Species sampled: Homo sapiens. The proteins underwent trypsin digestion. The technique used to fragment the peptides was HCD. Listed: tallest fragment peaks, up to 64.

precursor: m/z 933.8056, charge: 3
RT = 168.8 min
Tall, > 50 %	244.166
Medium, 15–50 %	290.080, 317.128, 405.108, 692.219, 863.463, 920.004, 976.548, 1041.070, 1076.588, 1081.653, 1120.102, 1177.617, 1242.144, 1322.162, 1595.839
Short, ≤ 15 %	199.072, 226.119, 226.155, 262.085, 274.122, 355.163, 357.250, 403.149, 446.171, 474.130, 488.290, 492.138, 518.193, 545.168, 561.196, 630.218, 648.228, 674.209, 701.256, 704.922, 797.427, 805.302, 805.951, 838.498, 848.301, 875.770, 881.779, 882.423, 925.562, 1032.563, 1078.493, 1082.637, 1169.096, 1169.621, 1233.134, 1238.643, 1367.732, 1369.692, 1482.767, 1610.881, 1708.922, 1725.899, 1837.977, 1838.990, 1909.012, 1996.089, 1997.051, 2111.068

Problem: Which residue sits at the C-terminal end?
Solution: Lysine, symbol K.

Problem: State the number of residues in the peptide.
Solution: The peptide has 24 residues.

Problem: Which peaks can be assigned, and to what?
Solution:
m/z 226.155: y2-H2O
m/z 244.166: y2
m/z 262.085: int C(+57.02)E-CO
m/z 290.080: int C(+57.02)E
m/z 317.128: b2
m/z 357.250: y3
m/z 403.149: int EDSA
m/z 405.108: int C(+57.02)ED
m/z 446.171: b3
m/z 488.290: y4
m/z 492.138: int C(+57.02)EDS
m/z 561.196: b4
m/z 630.218: b5-H2O
m/z 648.228: b5
m/z 701.256: b6-H2O
m/z 704.922: y12^2
m/z 805.951: y14^2
m/z 848.301: b7
m/z 863.463: y15^2
m/z 920.004: y16^2
m/z 925.562: y8
m/z 976.548: y17^2
m/z 1032.563: y18-NH3^2
m/z 1041.070: y18^2
m/z 1076.588: y19^2
m/z 1081.653: y9
m/z 1120.102: y20^2
m/z 1169.096: y21-NH3^2
m/z 1177.617: y21^2
m/z 1233.134: y22-H2O^2
m/z 1242.144: y22^2
m/z 1322.162: y23^2
m/z 1610.881: y14
m/z 1838.990: y16

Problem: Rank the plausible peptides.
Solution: {"(+43.01)-IC(+57.02)EDSAEILDSDVLDRPLNIMIPK": "almost certain"}